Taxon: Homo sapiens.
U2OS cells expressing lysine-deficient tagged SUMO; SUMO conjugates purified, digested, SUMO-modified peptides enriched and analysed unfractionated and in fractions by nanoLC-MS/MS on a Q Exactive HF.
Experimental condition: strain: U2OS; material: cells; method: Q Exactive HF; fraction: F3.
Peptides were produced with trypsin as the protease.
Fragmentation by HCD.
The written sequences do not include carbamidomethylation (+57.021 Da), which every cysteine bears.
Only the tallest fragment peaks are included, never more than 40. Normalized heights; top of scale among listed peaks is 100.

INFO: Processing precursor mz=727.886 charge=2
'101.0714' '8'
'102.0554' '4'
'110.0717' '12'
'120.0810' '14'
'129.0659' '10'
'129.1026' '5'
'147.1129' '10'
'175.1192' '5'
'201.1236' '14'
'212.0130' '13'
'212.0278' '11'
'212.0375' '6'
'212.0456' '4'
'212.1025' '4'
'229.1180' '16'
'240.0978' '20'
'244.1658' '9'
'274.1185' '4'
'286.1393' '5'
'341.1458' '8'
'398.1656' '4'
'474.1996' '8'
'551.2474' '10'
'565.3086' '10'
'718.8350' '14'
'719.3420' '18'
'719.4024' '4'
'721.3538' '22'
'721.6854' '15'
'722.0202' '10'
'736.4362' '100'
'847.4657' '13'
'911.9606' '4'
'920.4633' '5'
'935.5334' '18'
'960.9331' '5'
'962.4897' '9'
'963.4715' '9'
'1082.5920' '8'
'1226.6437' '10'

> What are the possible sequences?
VEGSFAQPPLNAPK
Confidence: confident, 99%

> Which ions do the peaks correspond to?
101.0714 = immonium Q, 102.0554 = immonium E, 120.0810 = immonium F, 129.1026 = y1-H2O+, 147.1129 = y1+, 201.1236 = a2+, 229.1180 = b2+, 244.1658 = y2+, 286.1393 = b3+, 719.3420 = b7+, 719.4024 = y7-NH3+, 736.4362 = y7+, 847.4657 = y8-NH3+, 935.5334 = y9+, 1082.5920 = y10+, 1226.6437 = y12+

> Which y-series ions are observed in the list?
y1, y2, y7, y9, y10 and y12.

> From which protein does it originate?
Regulator of G-protein signaling 12 (RGS12, O14924), residues 586 to 599.